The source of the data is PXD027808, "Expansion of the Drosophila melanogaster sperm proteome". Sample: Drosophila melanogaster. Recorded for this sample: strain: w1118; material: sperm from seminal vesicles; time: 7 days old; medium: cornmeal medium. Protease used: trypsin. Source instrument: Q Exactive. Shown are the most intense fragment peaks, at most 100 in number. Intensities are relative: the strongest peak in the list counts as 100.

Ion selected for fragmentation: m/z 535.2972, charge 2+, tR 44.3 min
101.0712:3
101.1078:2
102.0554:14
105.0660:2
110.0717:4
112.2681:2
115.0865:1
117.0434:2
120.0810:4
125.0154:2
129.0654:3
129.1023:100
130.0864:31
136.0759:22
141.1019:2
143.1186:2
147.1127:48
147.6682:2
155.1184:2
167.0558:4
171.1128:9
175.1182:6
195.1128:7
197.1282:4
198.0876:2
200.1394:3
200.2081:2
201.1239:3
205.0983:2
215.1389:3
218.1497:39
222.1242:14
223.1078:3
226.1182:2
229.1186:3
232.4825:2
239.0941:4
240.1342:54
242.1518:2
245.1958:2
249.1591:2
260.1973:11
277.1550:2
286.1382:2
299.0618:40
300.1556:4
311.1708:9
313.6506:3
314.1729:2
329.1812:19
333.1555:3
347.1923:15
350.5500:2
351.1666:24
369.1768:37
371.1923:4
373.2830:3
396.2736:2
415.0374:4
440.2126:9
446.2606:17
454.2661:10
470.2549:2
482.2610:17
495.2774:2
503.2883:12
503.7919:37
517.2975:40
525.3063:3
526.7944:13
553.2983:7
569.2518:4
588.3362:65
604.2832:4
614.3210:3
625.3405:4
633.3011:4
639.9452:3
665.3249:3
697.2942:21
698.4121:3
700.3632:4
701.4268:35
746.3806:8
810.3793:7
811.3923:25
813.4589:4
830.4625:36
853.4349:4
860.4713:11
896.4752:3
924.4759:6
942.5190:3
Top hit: [Gln->pyro-Glu]-QKELAAVEAK
ID confidence: almost certain
Lower-ranked matches: none found
Formula: C47H80N12O16 | Theoretical neutral mass: 1068.5815 Da | Precursor error: -1.6 ppm | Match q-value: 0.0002 | From protein: Dynein heavy chain at 16F (Dhc16F, Q9VWZ3) | Protein positions: 2858-2867 | Precursor neutral mass: 1068.580 Da | Order not shown by the fragments: Q1-K2
Ion assignments: {"y1": 147.1127, "y2": 218.1497, "y3": 347.1923, "y4": 446.2606, "y5": 517.2975, "y6": 588.3362, "y8": 830.4625, "b2": 240.1342, "b3": 369.1768, "b4": 482.2610, "b5": 553.2983, "b5²⁺": 277.1550, "y1-H2O": 129.1023, "y1-NH3": 130.0864, "y2-H2O": 200.1394, "y2-NH3": 201.1239, "y3-H2O": 329.1812, "b2-H2O": 222.1242, "b2-NH3": 223.1078, "b3-H2O": 351.1666, "a4": 454.2661, "a5": 525.3063, "int. AV-CO": 143.1186, "int. AV": 171.1128, "int. VE": 229.1186, "int. AAV": 242.1518, "int. AVE": 300.1556, "int. ELA": 314.1729, "int. AAVE": 371.1923, "imm(Q)": 101.0712, "imm(K)": 101.1078, "imm(E)": 102.0554}